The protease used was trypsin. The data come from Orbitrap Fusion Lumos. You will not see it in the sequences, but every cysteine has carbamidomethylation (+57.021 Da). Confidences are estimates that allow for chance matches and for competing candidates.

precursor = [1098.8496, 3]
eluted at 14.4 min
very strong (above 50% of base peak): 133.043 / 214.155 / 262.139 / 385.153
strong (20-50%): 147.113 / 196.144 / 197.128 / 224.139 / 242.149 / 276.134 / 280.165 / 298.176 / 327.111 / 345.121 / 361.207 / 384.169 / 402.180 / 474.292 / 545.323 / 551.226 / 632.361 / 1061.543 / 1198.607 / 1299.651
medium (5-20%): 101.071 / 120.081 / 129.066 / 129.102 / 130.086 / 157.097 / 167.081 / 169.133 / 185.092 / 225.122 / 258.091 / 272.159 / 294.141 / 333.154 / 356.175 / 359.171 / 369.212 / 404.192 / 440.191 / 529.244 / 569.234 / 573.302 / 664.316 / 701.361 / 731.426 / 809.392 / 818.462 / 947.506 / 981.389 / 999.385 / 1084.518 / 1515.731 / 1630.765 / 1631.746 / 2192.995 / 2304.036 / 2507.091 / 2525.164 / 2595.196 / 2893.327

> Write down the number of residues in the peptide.
29 amino acid residues.

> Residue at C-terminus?
That is lysine (K).

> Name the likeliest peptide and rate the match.
QICPSLAGFQFTQWDSETHNESVSALVDK (very high, 99%)

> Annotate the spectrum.
ion	m/z
a1	101.071
immonium F	120.081
int. AG	129.066
y1-H2O	129.102
y1-NH3	130.086
immonium C(cam)	133.043
y1	147.113
int. PS-CO	157.097
int. PS-H2O	167.081
int. PS	185.092
a2	214.155
b2-H2O	224.139
b2-NH3	225.122
b2	242.149
int. CP	258.091
y2	262.139
int. SLA	272.159
int. FQ	276.134
int. PSL-H2O	280.165
int. PSL	298.176
int. CPS-H2O	327.111
int. GFQ	333.154
int. CPS	345.121
y3	361.207
int. PSLA	369.212
b3-H2O	384.169
b3-NH3	385.153
b3	402.180
int. AGFQ	404.192
y4	474.292
y5	545.323
b5-NH3	569.234
int. PSLAGF	573.302
y6	632.361
y7	731.426
b8-H2O	809.392
y8	818.462
y9	947.506
y10	1061.543
b10-H2O	1084.518
y11	1198.607
y12	1299.651
y14	1515.731
y15	1630.765
y19	2192.995
y20-NH3	2304.036
y22	2525.164
y26	2893.327

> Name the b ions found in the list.
b2 and b3.

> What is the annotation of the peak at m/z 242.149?
Ion: b2. m/z: 242.149. Corresponds to the first 2 residues (QI), charge 1+.